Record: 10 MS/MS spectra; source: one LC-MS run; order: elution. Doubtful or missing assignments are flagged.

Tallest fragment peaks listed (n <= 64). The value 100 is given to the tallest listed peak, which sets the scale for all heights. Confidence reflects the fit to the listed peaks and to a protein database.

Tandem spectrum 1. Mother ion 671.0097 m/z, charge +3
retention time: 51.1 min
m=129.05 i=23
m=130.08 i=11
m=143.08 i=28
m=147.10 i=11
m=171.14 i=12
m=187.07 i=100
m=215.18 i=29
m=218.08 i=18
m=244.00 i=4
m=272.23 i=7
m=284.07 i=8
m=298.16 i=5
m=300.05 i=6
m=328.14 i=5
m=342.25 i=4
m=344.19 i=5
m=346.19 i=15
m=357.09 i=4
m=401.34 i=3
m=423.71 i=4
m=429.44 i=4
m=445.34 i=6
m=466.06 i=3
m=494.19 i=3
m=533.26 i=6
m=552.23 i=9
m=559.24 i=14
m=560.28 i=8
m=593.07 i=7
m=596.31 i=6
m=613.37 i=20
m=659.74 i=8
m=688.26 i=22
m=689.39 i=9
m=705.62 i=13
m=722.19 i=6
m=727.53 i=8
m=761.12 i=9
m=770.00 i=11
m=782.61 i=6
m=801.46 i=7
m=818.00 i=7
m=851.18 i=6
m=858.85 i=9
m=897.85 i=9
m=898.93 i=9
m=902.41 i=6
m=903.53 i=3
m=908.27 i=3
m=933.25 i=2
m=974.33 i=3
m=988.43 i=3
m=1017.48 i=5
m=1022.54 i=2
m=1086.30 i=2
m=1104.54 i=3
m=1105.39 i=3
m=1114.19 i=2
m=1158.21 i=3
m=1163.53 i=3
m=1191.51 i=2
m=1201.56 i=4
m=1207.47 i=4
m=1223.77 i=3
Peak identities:
ion	m/z
y1	147.10
y2	218.08
y3	346.19
y4	445.34
y5	559.24
y6	688.26
y7	801.46
y8	902.41
y9	1017.48
y10	1104.54
y11	1201.56
y13++	727.53
y16++	898.93
b2	215.18
b16++	897.85
y1-H2O	129.05
y3-H2O	328.14
b3-H2O	298.16
a2	187.07
y6 iso1	689.39
y8 iso1	903.53
y10 iso1	1105.39
Potential peptides: {"TITLEVEPSDTIENVKAK plus an aluminium ion in place of three protons (+23.958 Da), site not determined": "90%"}
Neutral mass: 2010.007 Da

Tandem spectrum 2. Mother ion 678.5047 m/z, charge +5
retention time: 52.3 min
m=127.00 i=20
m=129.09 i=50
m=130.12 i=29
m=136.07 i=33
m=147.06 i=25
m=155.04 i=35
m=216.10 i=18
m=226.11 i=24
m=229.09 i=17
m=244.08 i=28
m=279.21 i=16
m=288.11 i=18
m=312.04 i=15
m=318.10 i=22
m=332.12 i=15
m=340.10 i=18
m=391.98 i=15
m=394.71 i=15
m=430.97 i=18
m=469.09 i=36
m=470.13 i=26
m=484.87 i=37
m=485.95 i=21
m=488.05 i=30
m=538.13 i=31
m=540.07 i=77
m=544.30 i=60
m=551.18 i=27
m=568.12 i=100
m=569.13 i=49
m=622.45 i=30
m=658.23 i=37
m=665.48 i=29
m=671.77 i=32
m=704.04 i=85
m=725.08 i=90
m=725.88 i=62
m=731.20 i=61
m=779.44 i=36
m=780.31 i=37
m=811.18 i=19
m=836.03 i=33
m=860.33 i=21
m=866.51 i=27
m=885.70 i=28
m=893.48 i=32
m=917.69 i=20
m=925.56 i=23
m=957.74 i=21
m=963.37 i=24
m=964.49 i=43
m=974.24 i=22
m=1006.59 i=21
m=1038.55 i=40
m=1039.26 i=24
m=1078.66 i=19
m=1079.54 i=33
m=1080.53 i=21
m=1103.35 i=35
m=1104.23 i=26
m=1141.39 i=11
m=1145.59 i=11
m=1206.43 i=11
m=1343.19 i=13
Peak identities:
ion	m/z
y1	147.06
y3	318.10
y4++	216.10
y12++	671.77
y15++	836.03
y16++	917.69
y19++	1038.55
y20+++	725.08
b5	469.09
b6	568.12
b7	731.20
b10	1103.35
y1-H2O	129.09
y2-NH3	244.08
b2-H2O	127.00
b4-H2O	312.04
b6-NH3	551.18
b8 or b16++	860.33
b9 or y26+++	974.24
immonium Y	136.07
b6 iso1	569.13
b10 iso1	1104.23
Potential peptides: {"SGNADVYENEIPGGQYTNLHFQAHSM(ox)GLGNK, carrying an aluminium ion in place of three protons (+23.958 Da) at an undetermined site": "85%", "another sequence or form": "15%"}
Neutral mass: 3387.487 Da

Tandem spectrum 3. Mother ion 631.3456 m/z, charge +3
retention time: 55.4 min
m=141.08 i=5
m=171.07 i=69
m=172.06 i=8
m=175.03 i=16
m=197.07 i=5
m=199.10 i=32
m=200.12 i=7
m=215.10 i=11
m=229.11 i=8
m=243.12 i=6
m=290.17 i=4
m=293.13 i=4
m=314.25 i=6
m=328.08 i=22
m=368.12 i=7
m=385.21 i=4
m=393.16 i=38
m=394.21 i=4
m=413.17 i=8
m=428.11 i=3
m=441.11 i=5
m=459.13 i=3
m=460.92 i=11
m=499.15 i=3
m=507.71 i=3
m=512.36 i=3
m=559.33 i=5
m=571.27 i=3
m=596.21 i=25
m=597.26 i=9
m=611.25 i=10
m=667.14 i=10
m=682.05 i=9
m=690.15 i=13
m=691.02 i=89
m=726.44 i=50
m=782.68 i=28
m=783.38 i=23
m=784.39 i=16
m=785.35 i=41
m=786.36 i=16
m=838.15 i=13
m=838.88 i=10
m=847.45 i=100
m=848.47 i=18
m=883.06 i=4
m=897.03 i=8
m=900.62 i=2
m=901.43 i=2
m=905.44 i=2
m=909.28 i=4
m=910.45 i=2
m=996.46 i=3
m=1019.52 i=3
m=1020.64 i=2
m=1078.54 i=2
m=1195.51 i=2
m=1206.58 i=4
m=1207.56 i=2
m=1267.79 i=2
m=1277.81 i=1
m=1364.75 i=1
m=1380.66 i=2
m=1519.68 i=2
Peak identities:
ion	m/z
y1	175.03
y2	290.17
y4	559.33
y6	785.35
y6++	393.16
y7	900.62
y8++	507.71
y9++	571.27
y12	1380.66
y12++	691.02
y12+++	460.92
y13++	726.44
y14++	782.68
y15++	847.45
y16++	897.03
b2	199.10
b3	328.08
b4	441.11
b5	512.36
b13++	667.14
y3-H2O	428.11
y8-NH3	996.46
y12-H2O++	682.05
a2	171.07
a4	413.17
y15-NH3++ or y15-H2O++	838.88
y6 iso1	786.36
Potential peptides: {"VVEIAPAAQLDPQ(deam)LRDR": "95%"}
Backbone bonds with an ion: 12 of 16 | From protein: Pyruvate carboxylase (LOC108715122, A0A1L8GCZ4) | Neutral mass: 1891.015 Da

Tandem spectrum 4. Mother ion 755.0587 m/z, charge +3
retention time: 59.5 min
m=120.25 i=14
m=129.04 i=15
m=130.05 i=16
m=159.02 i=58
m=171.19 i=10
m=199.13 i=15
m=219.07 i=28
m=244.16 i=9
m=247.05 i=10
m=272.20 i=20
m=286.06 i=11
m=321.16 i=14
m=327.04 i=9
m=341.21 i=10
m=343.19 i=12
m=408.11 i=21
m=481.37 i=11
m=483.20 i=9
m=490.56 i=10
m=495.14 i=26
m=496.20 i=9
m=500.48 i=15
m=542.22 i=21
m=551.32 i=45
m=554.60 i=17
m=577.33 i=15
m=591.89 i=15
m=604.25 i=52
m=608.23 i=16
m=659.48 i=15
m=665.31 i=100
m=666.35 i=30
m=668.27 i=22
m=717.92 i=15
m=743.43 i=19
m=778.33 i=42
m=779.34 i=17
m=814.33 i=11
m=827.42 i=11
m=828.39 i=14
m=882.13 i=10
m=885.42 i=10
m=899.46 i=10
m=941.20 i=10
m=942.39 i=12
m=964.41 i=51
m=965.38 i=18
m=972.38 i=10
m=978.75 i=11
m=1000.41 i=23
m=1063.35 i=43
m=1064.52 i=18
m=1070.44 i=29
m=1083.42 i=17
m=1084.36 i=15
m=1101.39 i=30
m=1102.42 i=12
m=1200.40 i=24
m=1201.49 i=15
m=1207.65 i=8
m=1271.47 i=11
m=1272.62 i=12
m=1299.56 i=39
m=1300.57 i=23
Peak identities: none
Potential peptides: unassigned
Neutral mass: 2262.154 Da

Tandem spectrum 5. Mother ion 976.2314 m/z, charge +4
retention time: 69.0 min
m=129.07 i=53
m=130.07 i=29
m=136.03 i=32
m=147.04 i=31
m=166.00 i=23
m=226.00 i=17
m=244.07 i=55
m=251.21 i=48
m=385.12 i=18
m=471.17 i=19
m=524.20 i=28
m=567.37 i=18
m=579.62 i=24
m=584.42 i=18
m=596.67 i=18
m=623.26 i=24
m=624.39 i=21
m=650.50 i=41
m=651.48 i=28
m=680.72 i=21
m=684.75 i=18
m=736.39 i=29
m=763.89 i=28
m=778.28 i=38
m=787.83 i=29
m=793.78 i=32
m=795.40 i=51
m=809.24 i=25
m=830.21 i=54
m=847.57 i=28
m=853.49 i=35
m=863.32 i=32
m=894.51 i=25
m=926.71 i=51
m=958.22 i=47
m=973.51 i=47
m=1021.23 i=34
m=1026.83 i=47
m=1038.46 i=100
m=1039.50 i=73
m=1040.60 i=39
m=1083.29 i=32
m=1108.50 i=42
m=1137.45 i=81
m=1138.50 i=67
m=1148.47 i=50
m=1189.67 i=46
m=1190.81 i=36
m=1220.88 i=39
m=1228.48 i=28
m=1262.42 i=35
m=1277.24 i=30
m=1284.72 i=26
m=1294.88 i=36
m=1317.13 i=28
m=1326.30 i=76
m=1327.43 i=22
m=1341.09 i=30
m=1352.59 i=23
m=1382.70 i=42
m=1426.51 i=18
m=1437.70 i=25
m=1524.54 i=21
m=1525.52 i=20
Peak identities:
ion	m/z
y1	147.04
y4	524.20
y5	623.26
y7	795.40
y9	1038.46
y10	1137.45
b2	251.21
b17++	1026.83
b17+++	684.75
b18++	1083.29
b20++	1189.67
b23++	1326.30
b24++	1382.70
y1-H2O	129.07
b23-H2O++	1317.13
immonium Y	136.03
y9 iso1	1039.50
y10 iso1	1138.50
Potential peptides: {"IHYNKDGSYDM(ox)QIQDKVLNVSGELVNEGDVTYIK with an M+1 precursor": "90%"}
Backbone bonds with an ion: 11 of 33 | Neutral mass: 3900.896 Da (M+1 peak)

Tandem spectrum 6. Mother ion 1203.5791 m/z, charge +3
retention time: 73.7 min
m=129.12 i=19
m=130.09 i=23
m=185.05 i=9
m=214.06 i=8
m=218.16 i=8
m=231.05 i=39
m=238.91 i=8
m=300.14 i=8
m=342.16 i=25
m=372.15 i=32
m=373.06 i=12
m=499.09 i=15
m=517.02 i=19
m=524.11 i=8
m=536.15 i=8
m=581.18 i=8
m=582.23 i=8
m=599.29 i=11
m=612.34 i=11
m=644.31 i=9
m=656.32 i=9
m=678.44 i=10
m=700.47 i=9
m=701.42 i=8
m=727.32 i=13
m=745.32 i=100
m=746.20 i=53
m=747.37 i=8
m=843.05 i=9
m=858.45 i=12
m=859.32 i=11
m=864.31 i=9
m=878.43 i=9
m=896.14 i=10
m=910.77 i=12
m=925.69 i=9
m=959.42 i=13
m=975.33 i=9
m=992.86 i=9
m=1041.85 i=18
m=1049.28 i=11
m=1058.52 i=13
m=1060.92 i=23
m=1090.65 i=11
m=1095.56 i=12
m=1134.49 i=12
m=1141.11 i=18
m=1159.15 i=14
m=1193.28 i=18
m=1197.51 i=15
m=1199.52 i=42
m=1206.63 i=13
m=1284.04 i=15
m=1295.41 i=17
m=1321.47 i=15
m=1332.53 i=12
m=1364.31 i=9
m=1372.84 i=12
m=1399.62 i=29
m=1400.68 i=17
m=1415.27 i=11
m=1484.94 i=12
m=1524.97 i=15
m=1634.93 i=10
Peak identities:
ion	m/z
y2	218.16
y4++	231.05
y7	745.32
y8	858.45
y9	959.42
y10	1058.52
y13	1399.62
y13++	700.47
y18++	992.86
b2	214.06
b5	644.31
b27++	1524.97
y1-NH3	130.09
y7-H2O	727.32
a1 or y1-H2O	129.12
precursor-H2O+++	1197.51
y7 iso1	746.20
y13 iso1	1400.68
Potential peptides: {"RGW(diox)VLGPNNNYSFSSQQQNPEDVTIPSTELAK": "25%", "another sequence or form": "75%"}
Neutral mass: 3607.715 Da

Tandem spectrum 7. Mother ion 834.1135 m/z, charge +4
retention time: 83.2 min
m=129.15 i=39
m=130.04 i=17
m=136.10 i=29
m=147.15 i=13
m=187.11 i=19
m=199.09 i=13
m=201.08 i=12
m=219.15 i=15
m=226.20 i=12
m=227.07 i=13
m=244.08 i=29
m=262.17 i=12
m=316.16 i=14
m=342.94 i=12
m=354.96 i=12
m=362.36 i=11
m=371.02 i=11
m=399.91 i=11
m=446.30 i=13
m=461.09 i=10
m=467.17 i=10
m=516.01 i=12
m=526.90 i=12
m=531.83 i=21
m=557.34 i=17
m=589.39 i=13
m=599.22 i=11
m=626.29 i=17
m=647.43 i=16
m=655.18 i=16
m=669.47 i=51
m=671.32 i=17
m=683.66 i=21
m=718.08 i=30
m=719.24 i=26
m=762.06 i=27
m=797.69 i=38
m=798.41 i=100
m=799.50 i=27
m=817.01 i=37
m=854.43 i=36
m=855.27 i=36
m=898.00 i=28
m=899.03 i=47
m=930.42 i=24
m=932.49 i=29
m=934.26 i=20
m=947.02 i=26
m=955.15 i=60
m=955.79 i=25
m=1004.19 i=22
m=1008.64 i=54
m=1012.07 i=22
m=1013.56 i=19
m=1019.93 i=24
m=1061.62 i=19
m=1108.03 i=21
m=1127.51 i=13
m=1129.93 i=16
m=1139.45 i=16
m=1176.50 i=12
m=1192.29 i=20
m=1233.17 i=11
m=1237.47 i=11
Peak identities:
ion	m/z
y8	1061.62
y10++	669.47
y14++	854.43
y15++	898.00
y15+++	599.22
y16++	955.15
y17++	1019.93
y20++	1192.29
b2	187.11
b3	244.08
y4-H2O	589.39
y7-H2O	930.42
b3-H2O	226.20
b5 or y6++	446.30
y19++ or b21-H2O++	1127.51
Potential peptides: {"VSGDSEEMDEDTENSLAADFELGHFFRER with an M+1 precursor": "90%"}
Backbone bonds with an ion: 9 of 28 | From protein: Nucleosome assembly protein 1-like 4 isoform X1 (nap1l4.S, A0A8J0V1H0) | Neutral mass: 3332.425 Da (M+1 peak)

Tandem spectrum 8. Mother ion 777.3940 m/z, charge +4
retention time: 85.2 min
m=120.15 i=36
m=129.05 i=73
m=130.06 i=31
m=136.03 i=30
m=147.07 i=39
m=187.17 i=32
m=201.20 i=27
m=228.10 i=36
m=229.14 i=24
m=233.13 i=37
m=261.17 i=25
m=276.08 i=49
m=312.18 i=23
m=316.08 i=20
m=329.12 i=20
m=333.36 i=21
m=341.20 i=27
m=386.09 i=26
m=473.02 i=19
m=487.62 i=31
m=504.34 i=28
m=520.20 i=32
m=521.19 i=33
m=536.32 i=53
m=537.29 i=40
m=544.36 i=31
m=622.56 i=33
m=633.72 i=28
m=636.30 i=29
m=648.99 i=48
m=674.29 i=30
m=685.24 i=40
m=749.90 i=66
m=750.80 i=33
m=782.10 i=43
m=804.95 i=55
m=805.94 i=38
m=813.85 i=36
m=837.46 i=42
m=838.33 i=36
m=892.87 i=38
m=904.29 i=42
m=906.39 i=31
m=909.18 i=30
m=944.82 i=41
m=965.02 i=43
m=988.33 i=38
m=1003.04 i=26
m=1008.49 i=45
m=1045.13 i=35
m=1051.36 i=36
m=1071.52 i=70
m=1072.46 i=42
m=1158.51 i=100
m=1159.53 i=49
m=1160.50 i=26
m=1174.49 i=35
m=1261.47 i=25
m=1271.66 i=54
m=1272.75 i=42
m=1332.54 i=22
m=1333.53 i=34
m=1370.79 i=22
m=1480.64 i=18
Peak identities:
ion	m/z
y1	147.07
y6	674.29
y7	837.46
y9	1071.52
y9++	536.32
y10	1158.51
y11	1271.66
y11++	636.30
y12	1370.79
y14++	749.90
y28+++	988.33
b12	1174.49
b13	1261.47
b14	1332.54
b16++	804.95
b29++	1480.64
y1-H2O	129.05
y2-H2O	228.10
y3-H2O	341.20
immonium F	120.15
immonium Y	136.03
y9 iso1	1072.46
y10 iso1	1159.53
y11 iso1	1272.75
Potential peptides: {"SGEGMGIRLDSASAFQ(deam)GAVISPHYDSLLVK": "50%", "SGEGMGIR(cit)LDSASAFQGAVISPHYDSLLVK": "15%", "SGEGMGIRLDSASAFQGAVISPHYDSLLVK with an M+1 precursor": "5%", "another sequence or form": "30%"}
Neutral mass: 3105.547 Da

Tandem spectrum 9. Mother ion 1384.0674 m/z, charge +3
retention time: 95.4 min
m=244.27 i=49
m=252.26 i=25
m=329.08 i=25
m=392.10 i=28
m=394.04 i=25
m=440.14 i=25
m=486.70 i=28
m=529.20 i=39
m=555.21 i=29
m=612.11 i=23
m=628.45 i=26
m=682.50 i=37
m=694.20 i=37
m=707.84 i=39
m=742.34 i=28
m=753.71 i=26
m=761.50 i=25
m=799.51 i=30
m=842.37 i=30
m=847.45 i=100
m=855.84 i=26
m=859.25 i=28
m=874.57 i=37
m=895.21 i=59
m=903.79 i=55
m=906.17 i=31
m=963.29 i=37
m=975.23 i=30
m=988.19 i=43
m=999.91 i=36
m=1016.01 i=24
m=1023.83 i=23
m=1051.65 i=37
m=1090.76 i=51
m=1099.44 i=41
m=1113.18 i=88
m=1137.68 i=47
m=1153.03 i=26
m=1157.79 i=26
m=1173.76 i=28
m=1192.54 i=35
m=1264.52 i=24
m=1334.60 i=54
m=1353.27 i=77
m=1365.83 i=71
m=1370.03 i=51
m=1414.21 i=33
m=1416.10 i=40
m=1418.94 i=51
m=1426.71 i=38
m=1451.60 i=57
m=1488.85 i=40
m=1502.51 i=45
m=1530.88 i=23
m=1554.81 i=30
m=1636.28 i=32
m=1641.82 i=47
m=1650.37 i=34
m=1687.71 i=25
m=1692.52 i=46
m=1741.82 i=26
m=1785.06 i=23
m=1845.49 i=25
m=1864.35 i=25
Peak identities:
ion	m/z
y5	555.21
y8	895.21
y13++	742.34
y15++	847.45
y30++	1641.82
b3	329.08
b10	1137.68
b14++	799.51
b15++	855.84
b17++	963.29
b21++	1099.44
b25++	1334.60
b29++	1554.81
Potential peptides: {"AQEIAIQNRLPTVYLVDSGGAFLPLQAELFPDKQ(deam)HGGR": "35%", "AQEIAIQNRLPTVYLVDSGGAFLPLQAELFPDKQHGGR with an M+1 precursor": "25%", "another sequence or form": "40%"}
The 1 Da shift has two readings: isotope or deamidation.
Neutral mass: 4149.180 Da

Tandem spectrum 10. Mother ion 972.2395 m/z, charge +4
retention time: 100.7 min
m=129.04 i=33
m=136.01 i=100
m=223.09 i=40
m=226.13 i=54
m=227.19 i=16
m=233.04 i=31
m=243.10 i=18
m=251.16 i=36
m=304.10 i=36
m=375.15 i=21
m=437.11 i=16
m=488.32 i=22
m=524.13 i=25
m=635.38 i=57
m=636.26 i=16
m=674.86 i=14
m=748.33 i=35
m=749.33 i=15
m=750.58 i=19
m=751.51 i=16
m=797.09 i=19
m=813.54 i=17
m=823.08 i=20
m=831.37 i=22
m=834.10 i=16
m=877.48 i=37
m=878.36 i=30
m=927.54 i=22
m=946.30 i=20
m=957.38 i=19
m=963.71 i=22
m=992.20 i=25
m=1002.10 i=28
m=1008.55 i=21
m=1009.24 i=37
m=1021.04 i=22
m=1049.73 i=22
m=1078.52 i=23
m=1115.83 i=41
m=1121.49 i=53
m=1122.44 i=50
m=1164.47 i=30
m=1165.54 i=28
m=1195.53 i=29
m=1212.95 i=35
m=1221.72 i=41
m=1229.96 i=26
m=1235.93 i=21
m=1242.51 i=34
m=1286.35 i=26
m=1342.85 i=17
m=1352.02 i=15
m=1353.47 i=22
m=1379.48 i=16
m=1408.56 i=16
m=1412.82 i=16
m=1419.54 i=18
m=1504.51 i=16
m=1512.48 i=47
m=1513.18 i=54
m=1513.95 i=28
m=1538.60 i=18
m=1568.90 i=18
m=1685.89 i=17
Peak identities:
ion	m/z
y3	375.15
y4	488.32
y5	635.38
y6	748.33
y7	877.48
y10	1164.47
y12	1379.48
y22++	1221.72
y27++	1512.48
y27+++	1008.55
y28++	1568.90
y30+++	1121.49
b2	251.16
b4	437.11
b5	524.13
b28++	1504.51
b2-H2O	233.04
b3-H2O	304.10
b25-H2O++	1352.02
a2	223.09
immonium Y	136.01
y5 iso1	636.26
y10 iso1	1165.54
Potential peptides: {"YSADSPQLPQDLKGETFSHVFGTNTSSLELFLLSR with an M+1 precursor": "30%", "YSADSPQLPQDLKGETFSHVFGTN(deam)TSSLELFLLSR": "10%", "another sequence or form": "60%"}
Neutral mass: 3884.929 Da (M+1 peak)

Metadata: The sample comes from Xenopus laevis. The digestion used trypsin. Fragmentation: HCD; instrument: Orbitrap Fusion. Fragments were measured at unit resolution, so match them within 0.5 m/z.